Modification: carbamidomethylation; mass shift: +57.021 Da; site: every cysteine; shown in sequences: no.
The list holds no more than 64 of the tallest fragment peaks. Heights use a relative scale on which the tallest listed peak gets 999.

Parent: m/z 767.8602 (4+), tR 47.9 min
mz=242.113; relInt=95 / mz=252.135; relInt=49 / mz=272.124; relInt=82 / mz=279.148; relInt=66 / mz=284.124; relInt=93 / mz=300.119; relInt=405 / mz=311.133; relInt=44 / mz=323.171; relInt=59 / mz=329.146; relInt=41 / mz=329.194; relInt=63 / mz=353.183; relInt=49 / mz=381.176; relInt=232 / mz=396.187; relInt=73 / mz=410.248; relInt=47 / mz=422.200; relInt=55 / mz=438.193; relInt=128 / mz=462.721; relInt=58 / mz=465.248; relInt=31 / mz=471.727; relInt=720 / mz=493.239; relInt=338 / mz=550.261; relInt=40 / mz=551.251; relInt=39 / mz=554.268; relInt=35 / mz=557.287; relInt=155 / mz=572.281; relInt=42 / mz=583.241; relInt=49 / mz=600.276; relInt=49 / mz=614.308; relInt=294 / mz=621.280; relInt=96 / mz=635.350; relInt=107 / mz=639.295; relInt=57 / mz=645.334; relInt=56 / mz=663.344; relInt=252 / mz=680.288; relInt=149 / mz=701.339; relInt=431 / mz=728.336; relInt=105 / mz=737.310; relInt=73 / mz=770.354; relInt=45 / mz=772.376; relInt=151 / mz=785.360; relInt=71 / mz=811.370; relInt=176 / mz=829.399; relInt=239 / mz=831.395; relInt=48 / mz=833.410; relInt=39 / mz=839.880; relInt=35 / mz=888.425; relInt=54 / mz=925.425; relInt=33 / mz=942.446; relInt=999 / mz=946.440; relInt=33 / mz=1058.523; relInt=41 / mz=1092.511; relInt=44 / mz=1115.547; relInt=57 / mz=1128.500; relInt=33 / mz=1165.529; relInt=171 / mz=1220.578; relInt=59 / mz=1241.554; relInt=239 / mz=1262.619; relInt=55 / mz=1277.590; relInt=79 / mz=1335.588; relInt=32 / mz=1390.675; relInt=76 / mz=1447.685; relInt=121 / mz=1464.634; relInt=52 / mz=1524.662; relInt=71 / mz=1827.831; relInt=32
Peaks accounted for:
- 942.446: y10
- 471.727: y10^2
- 701.339: y7
- 300.119: internal GEP(ox)
- 493.239: internal P(ox)GPPGA
- 614.308: y6
- 663.344: b8
- 829.399: y9
- 1241.554: y13
- 381.176: internal PPGE
- 811.370: y17^2
- 557.287: y5
- 772.376: y8
- 1447.685: b16
- 635.350: a8
- 621.280: y13^2
- 242.113: internal GAP(ox)
- 284.124: internal PGE
- 1390.675: b15
- 396.187: internal P(ox)GPQ
- 1524.662: y16
- 279.148: y5^2
- 329.194: y3
- 323.171: b4-H2O
- 462.721: y10-H2O^2
- 1115.547: b13
- 645.334: b8-H2O
- 422.200: internal P(ox)GPPG
- 1262.619: b14
- 252.135: internal GPP
- 600.276: internal P(ox)GPQGF
- 1058.523: b12
- 329.146: internal P(ox)GAS
- 833.410: b10
- 839.880: y18^2
- 925.425: y10-NH3
- 1128.500: y12
Proposed sequence: GLP(ox)GPPGAP(ox)GPQGFQGPPGEP(ox)GEP(ox)GASGPMGPR, 0.75
Measured neutral mass: 3067.412 Da

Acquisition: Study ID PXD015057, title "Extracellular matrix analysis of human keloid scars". The sample analysed here came from Homo sapiens. The sample: material: dermis (de-epithelialized skin); extract: 4 M guanidine hydrochloride (integral ECM fraction). Protein digestion was performed with trypsin. Mass spectrometer used: Q Exactive.